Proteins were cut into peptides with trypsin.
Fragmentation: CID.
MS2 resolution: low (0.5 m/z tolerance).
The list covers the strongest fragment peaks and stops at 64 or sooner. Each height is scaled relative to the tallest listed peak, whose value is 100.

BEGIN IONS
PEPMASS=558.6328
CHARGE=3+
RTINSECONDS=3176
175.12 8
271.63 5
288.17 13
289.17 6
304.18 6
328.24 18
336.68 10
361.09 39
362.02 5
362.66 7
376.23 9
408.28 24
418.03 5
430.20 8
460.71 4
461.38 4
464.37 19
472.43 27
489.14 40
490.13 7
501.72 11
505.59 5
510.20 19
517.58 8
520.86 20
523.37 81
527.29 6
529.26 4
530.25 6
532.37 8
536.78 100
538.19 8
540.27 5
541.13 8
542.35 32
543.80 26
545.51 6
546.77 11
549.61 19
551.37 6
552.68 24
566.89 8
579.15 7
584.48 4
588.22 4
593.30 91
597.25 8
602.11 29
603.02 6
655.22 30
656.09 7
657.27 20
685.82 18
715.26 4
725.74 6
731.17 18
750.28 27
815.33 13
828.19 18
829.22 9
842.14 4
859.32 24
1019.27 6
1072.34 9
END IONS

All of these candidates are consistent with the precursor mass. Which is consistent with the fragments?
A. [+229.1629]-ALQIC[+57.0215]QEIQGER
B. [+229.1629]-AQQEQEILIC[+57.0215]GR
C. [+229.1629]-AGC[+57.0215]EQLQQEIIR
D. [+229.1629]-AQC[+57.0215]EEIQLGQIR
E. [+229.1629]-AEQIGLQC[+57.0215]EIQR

Candidate A. Tally of matched b and y ions: 15 for A, 3 for B, 4 for C, 3 for D and 3 for E.

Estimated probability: 0.99
Assignments: 536.78 (b7^2) | 593.30 (b8^2) | 489.14 (y4) | 361.09 (y3) | 542.35 (b3) | 655.22 (b4) | 602.11 (y5) | 472.43 (b6^2) | 750.28 (b11^2) | 408.28 (b5^2) | 552.68 (parent-H2O^3) | 859.32 (y7) | 657.27 (b9^2) | 510.20 (y8^2) | 328.24 (b4^2) | 685.82 (b10^2) | 731.17 (y6) | 815.33 (b5) | 1072.34 (b7) | 566.89 (y9^2) | 430.20 (y7^2) | 175.12 (y1) | 490.13 (y4+i) | 656.09 (b4+i) | 304.18 (y2) | 603.02 (y5+i) | 1019.27 (y8) | 362.02 (y3+i)